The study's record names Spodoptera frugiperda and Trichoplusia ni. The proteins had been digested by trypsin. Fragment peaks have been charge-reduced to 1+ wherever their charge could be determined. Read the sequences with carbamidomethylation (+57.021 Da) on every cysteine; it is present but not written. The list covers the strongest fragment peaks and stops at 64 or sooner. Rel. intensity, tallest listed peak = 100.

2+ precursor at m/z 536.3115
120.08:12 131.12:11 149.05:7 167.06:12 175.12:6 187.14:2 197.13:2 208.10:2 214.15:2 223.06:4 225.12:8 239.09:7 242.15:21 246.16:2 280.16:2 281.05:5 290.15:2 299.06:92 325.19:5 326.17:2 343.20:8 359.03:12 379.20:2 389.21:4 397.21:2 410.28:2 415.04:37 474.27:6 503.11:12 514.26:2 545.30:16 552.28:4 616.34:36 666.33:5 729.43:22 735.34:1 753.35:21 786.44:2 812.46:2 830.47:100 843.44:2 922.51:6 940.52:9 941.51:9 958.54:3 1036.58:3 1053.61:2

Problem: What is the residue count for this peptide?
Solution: The peptide has 10 residues.

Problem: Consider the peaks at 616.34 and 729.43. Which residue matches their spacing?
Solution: The peaks are 113.09 apart, matching leucine or isoleucine (L/I) with residue mass 113.08.

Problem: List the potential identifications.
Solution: LQTLAAEVAR [99%]

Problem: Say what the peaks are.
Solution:
- y1, 175.12
- a2, 214.15
- b2-NH3, 225.12
- b2, 242.15
- y2, 246.16
- b3-H2O, 325.19
- b3-NH3, 326.17
- b3, 343.20
- y4, 474.27
- y5, 545.30
- y6, 616.34
- y7, 729.43
- y8-H2O, 812.46
- y8, 830.47
- y9-H2O, 940.52
- y9-NH3, 941.51
- y9, 958.54

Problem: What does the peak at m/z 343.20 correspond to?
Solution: That peak, m/z 343.20, is b3: the first 3 residues (LQT), charge 1+.

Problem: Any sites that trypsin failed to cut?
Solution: It has none.

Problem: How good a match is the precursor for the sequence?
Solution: The error is 0.0 ppm relative to the theoretical m/z of 536.3115.